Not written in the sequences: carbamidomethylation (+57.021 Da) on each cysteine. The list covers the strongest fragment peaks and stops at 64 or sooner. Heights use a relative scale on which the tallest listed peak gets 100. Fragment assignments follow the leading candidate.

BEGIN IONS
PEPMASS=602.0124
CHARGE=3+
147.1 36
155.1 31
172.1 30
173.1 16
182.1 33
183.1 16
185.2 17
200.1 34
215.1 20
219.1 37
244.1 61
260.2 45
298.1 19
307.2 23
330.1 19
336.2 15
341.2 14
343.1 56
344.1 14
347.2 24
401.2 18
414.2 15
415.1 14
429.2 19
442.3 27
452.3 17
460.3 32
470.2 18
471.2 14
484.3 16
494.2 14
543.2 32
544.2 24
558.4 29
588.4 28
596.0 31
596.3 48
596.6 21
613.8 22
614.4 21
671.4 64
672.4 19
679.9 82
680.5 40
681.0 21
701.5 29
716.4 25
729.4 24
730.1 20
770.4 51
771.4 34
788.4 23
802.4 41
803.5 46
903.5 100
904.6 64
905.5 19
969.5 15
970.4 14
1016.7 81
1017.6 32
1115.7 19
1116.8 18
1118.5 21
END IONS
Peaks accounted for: {"147.1": "y1 +K", "260.2": "y2 +I", "460.3": "y4 +AE", "588.4": "y5 +K", "701.5": "y6 +I", "802.4": "y7 +T", "903.5": "y8 +T", "452.3": "y8(2+)", "1016.7": "y9 +I", "1115.7": "y10 +V", "558.4": "y10(2+)", "679.9": "y12(2+) +DQ", "729.4": "y13(2+) +V", "200.1": "b2 +QA", "347.2": "b3 +F", "788.4": "b7", "182.1": "b2-18", "330.1": "b3-17", "429.2": "b4-17", "172.1": "a2", "442.3": "y4-18 or b8-18(2+)", "543.2": "b5-18 or b10-18(2+)", "596.3": "prec-18(3+)", "904.6": "y8 iso1", "1017.6": "y9 iso1"}
Candidate sequences:
1. QAFVDQVITTIKAEIK | 99%
Mods: none
Formula: C82H138N20O25
Precursor mass error: +0.6 ppm
Intensity explained: 49%
Bond coverage: 12 of 15
Residues whose order the peaks leave open: Q1-A2, D5-Q6, A13-E14

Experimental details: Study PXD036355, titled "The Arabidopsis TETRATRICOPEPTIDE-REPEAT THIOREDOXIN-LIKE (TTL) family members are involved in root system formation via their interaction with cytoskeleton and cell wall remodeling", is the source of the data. This sample is of Arabidopsis thaliana origin. Conditions of this sample: material: seedlings (2-week-old); extract: anti-GFP immunoprecipitate. The protease used was trypsin. The instrument was Orbitrap Fusion. Low-resolution MS/MS; allow 0.5 m/z on fragment masses.